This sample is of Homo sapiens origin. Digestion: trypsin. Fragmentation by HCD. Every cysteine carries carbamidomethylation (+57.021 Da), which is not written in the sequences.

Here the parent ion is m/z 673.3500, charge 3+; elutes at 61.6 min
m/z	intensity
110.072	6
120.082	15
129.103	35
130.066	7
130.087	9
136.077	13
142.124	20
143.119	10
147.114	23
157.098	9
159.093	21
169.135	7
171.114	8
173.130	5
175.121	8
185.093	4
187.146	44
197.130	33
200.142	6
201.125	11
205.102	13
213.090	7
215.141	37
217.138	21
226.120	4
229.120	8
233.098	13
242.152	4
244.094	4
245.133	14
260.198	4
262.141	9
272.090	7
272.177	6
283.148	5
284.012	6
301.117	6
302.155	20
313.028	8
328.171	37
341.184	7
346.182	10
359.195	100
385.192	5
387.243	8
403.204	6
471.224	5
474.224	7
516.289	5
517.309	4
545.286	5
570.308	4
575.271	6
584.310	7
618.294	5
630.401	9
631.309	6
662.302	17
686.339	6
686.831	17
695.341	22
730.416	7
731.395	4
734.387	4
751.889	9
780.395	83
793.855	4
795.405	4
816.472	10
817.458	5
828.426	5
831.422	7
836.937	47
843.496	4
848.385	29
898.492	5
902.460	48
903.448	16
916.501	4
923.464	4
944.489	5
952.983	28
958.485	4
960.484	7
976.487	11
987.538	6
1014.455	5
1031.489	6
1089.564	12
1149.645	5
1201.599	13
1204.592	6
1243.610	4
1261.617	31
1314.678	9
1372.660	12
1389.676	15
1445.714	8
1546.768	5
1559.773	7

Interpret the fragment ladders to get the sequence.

The precursor at m/z 673.3500, charge 3+, has a neutral mass of 2017.028 Da.

y series (read from the C-terminus; start 19.018, water plus a proton):
y1 147.114: +128.096 = K
y2 262.141: +115.027 = D
y3 359.195: +97.054 = P
y4 474.224: +115.029 = D
y5 575.271: +101.047 = T
y6 662.302: +87.031 = S
y7 848.385: +186.083 = W
y8 976.487: +128.102 = K
y9 1089.564: +113.077 = L/I
y10 1204.592: +115.028 = D
y11 1261.617: +57.025 = G
y12 1389.676: +128.059 = Q
y14 1559.773: +170.097 = a gap that fits A + V, or G + L/I (order open)
Mass difference, last y ion to MH+: 458.26 = a stretch of undetermined residues

For the b series, read from the N-terminus and start from a proton (1.007):
b2 215.141: +214.134 = a gap that fits L/I + T (order open)
b3 346.182: +131.041 = M
b5 516.289: +170.107 = a gap that fits A + V, or G + L/I (order open)

b 346.182 plus y 1559.773 differs from the neutral mass plus two protons by 113.09 = L/I
b 516.289 plus y 1559.773 differs from the neutral mass plus two protons by 57.02 = G
b 516.289 plus y 1389.676 differs from the neutral mass plus two protons by 113.08 = L/I

These steps get as far as (214.134 Da)MLGLQGDLKWSTDPDK, leaving the gaps open. Mass does not tell L from I, so L stands for either.

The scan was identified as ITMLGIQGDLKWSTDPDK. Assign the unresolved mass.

IT weighs 214.132, for the gap of 214.134.
The peptide's calculated mass is 2017.019 Da.

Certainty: firm, 99%
Ion assignments: 359.195 y3 | 780.395 y14^2 | 902.460 y16^2 | 836.937 y15^2 | 187.146 a2 | 328.171 b3-18 | 215.141 b2 | 129.103 y1-18 | 197.130 b2-18 | 1261.617 y11 | 848.385 y7 | 952.983 y17^2 | 147.114 y1 | 695.341 y12^2 | 217.138 internal ML-28 | 159.093 Imm-W | 302.155 internal MLG | 686.831 y12-17^2 | 662.302 y6 | 1389.676 y12 | 245.133 internal ML | 233.098 internal TM | 205.102 internal TM-28 | 1089.564 y9 | 1372.660 y12-17 | 201.125 internal DL-28 | 976.487 y8 | 346.182 b3 | 143.119 internal LG-28 | 130.087 y1-17 | 751.889 y13^2 | 262.141 y2 | 171.114 internal LG | 229.120 internal DL | 1559.773 y14 | 213.090 internal DP | 474.224 y4 | 341.184 y3-18 | 301.117 internal QGD | 403.204 internal TMLG | 631.309 y11^2 | 686.339 y12-18^2 | 575.271 y5 | 1204.592 y10 | 828.426 y15-17^2 | 545.286 y9^2 | 516.289 b5 | 1243.610 y11-18 | 242.152 internal IQ | 185.093 internal DP-28